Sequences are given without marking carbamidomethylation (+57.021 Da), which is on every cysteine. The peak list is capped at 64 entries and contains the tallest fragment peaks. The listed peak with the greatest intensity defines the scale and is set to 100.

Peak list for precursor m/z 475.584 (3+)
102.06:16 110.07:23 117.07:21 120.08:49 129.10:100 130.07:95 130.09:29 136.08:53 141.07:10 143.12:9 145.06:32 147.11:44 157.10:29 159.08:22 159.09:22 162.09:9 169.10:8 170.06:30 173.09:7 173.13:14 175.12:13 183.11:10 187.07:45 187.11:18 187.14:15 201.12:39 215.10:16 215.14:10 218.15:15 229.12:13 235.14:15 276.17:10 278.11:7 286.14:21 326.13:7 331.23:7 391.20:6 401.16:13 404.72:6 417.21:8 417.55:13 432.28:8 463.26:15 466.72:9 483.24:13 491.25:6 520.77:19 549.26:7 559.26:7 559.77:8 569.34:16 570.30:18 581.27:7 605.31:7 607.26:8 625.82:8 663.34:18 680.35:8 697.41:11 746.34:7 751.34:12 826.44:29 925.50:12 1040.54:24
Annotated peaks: 147.11 y1 +K, 218.15 y2 +A, 331.23 y3 +L, 432.28 y4 +T, 569.34 y5 +H, 826.44 y7 +EQ, 925.50 y8 +V, 463.26 y8++, 1040.54 y9 +D, 520.77 y9++, 570.30 y10++ +V, 663.34 y12++ +GE, 157.10 b2 +VG, 286.14 b3 +E, 130.09 y1-NH3, 201.12 y2-NH3, 276.17 y5-H2O++, 404.72 y7-H2O++, 625.82 y11-H2O++, 129.10 a2, 159.08 internal GE-CO, 187.07 internal GE, 187.11 internal VD-CO, 187.14 internal TL-CO, 215.10 internal VD, 215.14 internal TL, 229.12 internal EV, 401.16 internal GEVD, 102.06 immonium E, 110.07 immonium H
Matches: {"VGEVDVEQHTLAK": "99%"}
Theoretical neutral mass: 1423.7307 Da | Backbone bonds with an ion: 11 of 12 | From protein: G2/mitotic-specific cyclin-B1 (Ccnb1, P24860) | Organism: Mus musculus | Measured neutral mass: 1423.730 Da | Stretches of unproven order: E7-Q8

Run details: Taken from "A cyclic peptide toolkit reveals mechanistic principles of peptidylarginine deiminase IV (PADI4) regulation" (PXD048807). Material from Mus musculus was analysed. Streptavidin pull-down with biotinylated peptides, short SDS-PAGE run, in-gel reduction/alkylation and trypsin digestion; nanoLC C18 60 min gradient, Q Exactive Plus DDA top20; Proteome Discoverer label-free quantification. Proteins were subjected to digestion with trypsin. The method of fragmentation was HCD.